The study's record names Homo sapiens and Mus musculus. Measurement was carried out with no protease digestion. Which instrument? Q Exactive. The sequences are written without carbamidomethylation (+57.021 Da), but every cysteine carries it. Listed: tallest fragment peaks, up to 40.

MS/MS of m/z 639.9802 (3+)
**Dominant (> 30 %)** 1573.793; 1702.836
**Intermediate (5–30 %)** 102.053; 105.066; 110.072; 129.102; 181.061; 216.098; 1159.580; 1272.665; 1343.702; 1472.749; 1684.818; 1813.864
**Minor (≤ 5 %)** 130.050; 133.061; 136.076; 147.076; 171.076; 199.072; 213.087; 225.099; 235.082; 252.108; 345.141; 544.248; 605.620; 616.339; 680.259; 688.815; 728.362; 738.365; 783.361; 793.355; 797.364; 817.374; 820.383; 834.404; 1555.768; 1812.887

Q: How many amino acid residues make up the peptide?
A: A total of 17 residues.

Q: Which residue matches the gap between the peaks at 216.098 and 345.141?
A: Subtraction gives 129.043, which matches the residue mass of glutamate (E) (129.043).

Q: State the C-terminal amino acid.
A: Glutamine, symbol Q.

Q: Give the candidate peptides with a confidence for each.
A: SQETEALGRSQDRLEAQ, 99%

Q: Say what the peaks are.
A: [(147.076, "y_1 +Q"), (616.339, "y_5"), (1159.580, "y_10"), (1272.665, "y_11 +L"), (1343.702, "y_12 +A"), (1472.749, "y_13 +E"), (1573.793, "y_14 +T"), (1702.836, "y_15 +E"), (216.098, "b_2 +SQ"), (345.141, "b_3 +E"), (130.050, "y_1-NH3"), (728.362, "y_13-NH3(2+)"), (1684.818, "y_15-H2O"), (1812.887, "y_16-H2O"), (1813.864, "y_16-NH3"), (199.072, "b_2-NH3")]

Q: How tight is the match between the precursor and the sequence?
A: The error is 0.0 ppm, given a calculated m/z of 639.9802.